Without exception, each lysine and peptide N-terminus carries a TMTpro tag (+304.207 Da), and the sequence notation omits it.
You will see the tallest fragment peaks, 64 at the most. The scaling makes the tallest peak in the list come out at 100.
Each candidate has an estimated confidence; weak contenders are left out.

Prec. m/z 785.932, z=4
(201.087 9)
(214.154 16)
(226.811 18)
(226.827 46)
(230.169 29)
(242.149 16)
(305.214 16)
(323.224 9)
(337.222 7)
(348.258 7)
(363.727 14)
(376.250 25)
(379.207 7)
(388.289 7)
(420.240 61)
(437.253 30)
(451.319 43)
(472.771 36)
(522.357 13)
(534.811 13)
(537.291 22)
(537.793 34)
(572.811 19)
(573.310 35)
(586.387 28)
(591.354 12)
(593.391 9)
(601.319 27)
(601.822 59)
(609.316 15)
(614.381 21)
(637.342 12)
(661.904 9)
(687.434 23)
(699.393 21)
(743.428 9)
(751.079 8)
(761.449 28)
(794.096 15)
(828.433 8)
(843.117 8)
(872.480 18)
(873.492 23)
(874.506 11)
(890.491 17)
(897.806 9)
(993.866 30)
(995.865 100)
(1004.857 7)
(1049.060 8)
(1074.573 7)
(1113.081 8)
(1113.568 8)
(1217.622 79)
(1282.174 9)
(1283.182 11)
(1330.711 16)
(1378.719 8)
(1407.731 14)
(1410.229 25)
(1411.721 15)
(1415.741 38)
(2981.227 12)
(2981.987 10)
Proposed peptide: N[+0.9840]KSEITDEEYKEFYK
Confidence: confident, 99%
Competing matches: none close
Modifications: deamidation on N1 | Chemical formula: C118[13C]28H226N22[15N]8O44 | Calculated monoisotopic mass: 3139.7071 Da | Matched intensity: 23% | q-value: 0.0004 | Residues the ladder does not order: K2-E4, T6-D7
Matched peaks:
(201.087 9) = ?
(214.154 16) = ?
(226.811 18) = ?
(226.827 46) = ?
(230.169 29) = ?
(242.149 16) = ?
(305.214 16) = cleaved tag
(323.224 9) = ?
(337.222 7) = ?
(348.258 7) = ?
(363.727 14) = ?
(376.250 25) = ?
(379.207 7) = ?
(388.289 7) = ?
(420.240 61) = b1
(437.253 30) = ?
(451.319 43) = y1
(472.771 36) = ?
(522.357 13) = ?
(534.811 13) = b4++
(537.291 22) = ?
(537.793 34) = ?
(572.811 19) = ?
(573.310 35) = ?
(586.387 28) = ?
(591.354 12) = b5++
(593.391 9) = ?
(601.319 27) = ?
(601.822 59) = ?
(609.316 15) = ?
(614.381 21) = y2
(637.342 12) = ?
(661.904 9) = y5++
(687.434 23) = ?
(699.393 21) = b7++
(743.428 9) = y6++
(751.079 8) = b11+++
(761.449 28) = y3
(794.096 15) = b12+++
(828.433 8) = b9++
(843.117 8) = b13+++
(872.480 18) = y8++
(873.492 23) = ?
(874.506 11) = ?
(890.491 17) = y4
(897.806 9) = ?
(993.866 30) = ?
(995.865 100) = ?
(1004.857 7) = ?
(1049.060 8) = ?
(1074.573 7) = ?
(1113.081 8) = ?
(1113.568 8) = ?
(1217.622 79) = ?
(1282.174 9) = ?
(1283.182 11) = ?
(1330.711 16) = ?
(1378.719 8) = ?
(1407.731 14) = ?
(1410.229 25) = ?
(1411.721 15) = ?
(1415.741 38) = ?
(2981.227 12) = ?
(2981.987 10) = ?

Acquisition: The digesting enzyme was trypsin. Recorded on Orbitrap Fusion Lumos.